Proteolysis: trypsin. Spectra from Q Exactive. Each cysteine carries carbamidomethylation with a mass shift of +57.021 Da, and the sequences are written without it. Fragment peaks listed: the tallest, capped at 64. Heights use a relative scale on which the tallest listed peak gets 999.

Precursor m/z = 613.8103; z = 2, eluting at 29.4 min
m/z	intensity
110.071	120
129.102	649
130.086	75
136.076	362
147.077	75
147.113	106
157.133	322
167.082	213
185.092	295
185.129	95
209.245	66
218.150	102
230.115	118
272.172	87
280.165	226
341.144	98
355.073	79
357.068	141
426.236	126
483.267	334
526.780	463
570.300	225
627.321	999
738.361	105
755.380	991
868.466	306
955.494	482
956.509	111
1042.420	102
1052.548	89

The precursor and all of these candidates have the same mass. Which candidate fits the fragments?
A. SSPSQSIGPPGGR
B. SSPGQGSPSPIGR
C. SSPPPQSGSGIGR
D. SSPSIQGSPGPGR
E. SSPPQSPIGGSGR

D, that is, SSPSIQGSPGPGR. Match counts for b and y ions: 6 for A, 4 for B, 4 for C, 8 for D and 4 for E.

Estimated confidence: secure, 99%
Matched peaks: 627.321 y7 | 755.380 y8 | 955.494 y10 | 526.780 y11++ | 483.267 y5 | 868.466 y9 | 185.092 SP internal | 570.300 y6 | 167.082 SP-H2O internal | 426.236 PSIQ internal | 341.144 b4-H2O | 1052.548 y11 | 147.077 a2